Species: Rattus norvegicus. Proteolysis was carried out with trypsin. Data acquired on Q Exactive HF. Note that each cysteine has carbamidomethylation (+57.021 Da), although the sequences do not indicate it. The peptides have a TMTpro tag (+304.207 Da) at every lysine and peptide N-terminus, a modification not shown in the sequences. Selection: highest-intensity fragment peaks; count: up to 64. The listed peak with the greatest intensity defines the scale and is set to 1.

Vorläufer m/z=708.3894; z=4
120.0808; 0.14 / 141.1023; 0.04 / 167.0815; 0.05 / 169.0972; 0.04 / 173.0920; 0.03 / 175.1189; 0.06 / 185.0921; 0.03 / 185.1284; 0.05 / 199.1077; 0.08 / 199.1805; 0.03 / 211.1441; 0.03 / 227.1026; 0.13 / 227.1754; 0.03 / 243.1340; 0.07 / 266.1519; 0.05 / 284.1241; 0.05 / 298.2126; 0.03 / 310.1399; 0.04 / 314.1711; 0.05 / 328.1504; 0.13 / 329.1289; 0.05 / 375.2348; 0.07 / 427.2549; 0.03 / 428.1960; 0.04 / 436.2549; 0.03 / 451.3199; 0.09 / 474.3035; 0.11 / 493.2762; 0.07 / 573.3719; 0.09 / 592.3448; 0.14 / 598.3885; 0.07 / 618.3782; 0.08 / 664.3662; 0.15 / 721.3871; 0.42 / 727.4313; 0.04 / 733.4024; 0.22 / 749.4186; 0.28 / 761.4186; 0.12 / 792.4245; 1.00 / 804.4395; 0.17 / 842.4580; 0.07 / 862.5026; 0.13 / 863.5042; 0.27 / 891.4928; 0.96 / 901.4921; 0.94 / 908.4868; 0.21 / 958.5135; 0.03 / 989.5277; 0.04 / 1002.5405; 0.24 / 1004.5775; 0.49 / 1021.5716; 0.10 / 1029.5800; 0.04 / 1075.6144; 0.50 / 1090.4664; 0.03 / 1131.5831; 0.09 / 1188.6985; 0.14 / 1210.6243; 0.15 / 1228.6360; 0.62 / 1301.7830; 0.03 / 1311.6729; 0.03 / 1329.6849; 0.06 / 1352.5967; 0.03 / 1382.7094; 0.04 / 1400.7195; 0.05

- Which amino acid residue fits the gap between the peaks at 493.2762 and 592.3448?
  It works out to 99.0686, which fits valine (V) (residue mass 99.0684).

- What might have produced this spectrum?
  MGVEAVLALLEATPETPACVVSLR
Estimated confidence: 0.99

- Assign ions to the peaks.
  175.1189 y_1, 375.2348 y_3, 474.3035 y_4, 573.3719 y_5, 733.4024 y_6, 804.4395 y_7, 901.4921 y_8, 1002.5405 y_9, 1131.5831 y_10, 1228.6360 y_11, 1329.6849 y_12, 1400.7195 y_13, 436.2549 b_1, 493.2762 b_2, 592.3448 b_3, 721.3871 b_4, 792.4245 b_5, 891.4928 b_6, 1004.5775 b_7, 1075.6144 b_8, 1188.6985 b_9, 1301.7830 b_10, 1210.6243 y_11-H2O, 1311.6729 y_12-H2O, 1382.7094 y_13-H2O, 863.5042 a_6, 141.1023 int(PA-CO), 169.0972 int(PA), 173.0920 int(AT), 185.1284 int(LA), 199.1077 int(TP), 199.1805 int(LL-CO), 227.1026 int(PE), 227.1754 int(LL), 243.1340 int(LE), 298.2126 int(LAL), 310.1399 int(TPE-H2O), 314.1711 int(LEA), 328.1504 int(TPE), 329.1289 int(PAC), 427.2549 int(ALLE), 428.1960 int(PACV)

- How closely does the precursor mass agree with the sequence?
  The m/z calculates to 708.3899, so the error is -0.7 ppm.

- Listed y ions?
  y1, y3, y4, y5, y6, y7, y8, y9, y10, y11, y12 and y13.

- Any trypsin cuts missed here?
  No.

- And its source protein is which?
  ATP-dependent 6-phosphofructokinase, platelet type (Pfkp, P47860), residues 325 to 348.